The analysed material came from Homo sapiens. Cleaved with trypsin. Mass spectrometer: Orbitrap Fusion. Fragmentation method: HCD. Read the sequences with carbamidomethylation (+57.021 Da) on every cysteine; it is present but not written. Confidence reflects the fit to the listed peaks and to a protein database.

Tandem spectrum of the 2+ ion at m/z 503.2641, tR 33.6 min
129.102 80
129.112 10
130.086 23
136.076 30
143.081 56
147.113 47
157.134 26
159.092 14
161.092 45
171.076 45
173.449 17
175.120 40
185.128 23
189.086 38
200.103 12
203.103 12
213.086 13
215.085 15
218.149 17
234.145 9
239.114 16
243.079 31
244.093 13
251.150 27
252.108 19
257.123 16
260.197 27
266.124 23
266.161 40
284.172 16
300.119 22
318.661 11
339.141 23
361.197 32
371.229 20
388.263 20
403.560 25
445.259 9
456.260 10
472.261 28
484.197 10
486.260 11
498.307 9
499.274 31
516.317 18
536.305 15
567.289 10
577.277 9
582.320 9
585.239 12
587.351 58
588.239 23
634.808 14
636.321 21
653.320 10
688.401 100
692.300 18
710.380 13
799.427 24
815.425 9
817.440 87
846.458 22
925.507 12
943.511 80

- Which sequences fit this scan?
  STETAQQLK
Assignment confidence: secure, 99%

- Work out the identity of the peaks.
  y6 (688.401); y7 (817.440); y1-H2O (129.102); y5 (587.351); y1 (147.113); a2 (161.092); b2-H2O (171.076); b2 (189.086); y2 (260.197); y7-H2O (799.427); y1-NH3 (130.086); b3-H2O (300.119); y3-NH3 (371.229); y4 (516.317); y4-H2O (498.307)

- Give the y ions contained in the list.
  y1, y2, y4, y5, y6 and y7.

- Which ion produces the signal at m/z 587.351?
  Peak m/z 587.351 -> y5: the last 5 residues (AQQLK), charge 1+.

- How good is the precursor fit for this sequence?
  m/z (calc) = 503.2642; error = -0.2 ppm.

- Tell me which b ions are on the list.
  b2.